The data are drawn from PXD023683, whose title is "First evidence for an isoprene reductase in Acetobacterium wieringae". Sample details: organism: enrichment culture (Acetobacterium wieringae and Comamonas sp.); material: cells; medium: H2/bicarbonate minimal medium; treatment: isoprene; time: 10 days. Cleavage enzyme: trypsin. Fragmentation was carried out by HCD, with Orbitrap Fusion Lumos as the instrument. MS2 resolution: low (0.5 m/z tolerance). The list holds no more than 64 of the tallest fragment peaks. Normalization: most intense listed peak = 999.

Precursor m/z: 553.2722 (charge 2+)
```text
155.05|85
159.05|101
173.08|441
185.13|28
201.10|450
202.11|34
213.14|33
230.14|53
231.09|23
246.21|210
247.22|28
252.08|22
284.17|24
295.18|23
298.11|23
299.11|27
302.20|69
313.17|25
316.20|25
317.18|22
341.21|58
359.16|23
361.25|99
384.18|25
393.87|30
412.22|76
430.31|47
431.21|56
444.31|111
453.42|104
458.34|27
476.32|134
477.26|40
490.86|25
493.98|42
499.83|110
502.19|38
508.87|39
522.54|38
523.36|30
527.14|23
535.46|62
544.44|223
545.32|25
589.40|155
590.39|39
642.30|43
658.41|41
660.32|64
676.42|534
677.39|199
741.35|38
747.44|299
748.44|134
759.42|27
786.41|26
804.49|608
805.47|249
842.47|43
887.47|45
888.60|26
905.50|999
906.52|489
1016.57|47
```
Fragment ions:
ion	m/z
y2 +VK	246.21
y3 +D	361.25
y4 +D	476.32
y5 +L	589.40
y5++	295.18
y6 +S	676.42
y7 +A	747.44
y8 +G	804.49
y9 +T	905.50
y9++	453.42
b2 +AE	201.10
b3 +T	302.20
b4 +G	359.16
b5 +A	430.31
y4-H2O	458.34
y6-H2O	658.41
y8-H2O	786.41
y9-H2O	887.47
y9-H2O++	444.31
y10-H2O	1016.57
b3-H2O	284.17
b4-H2O	341.21
b5-H2O	412.22
b9-H2O	842.47
a2	173.08
parent-H2O++	544.44
y4 isotope	477.26
y5 isotope	590.39
y6 isotope	677.39
y7 isotope	748.44
y8 isotope	805.47
y9-H2O isotope	888.60
y9 isotope	906.52
Candidates:
1) AETGASLDDVK [confident]
Molecular formula: C45H76N12O20
Precursor error: -0.0 ppm
Bond coverage: 8 of 10
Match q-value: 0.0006
Neutral mass: 1104.530 Da
Residues the ladder does not order: A1-E2, V10-K11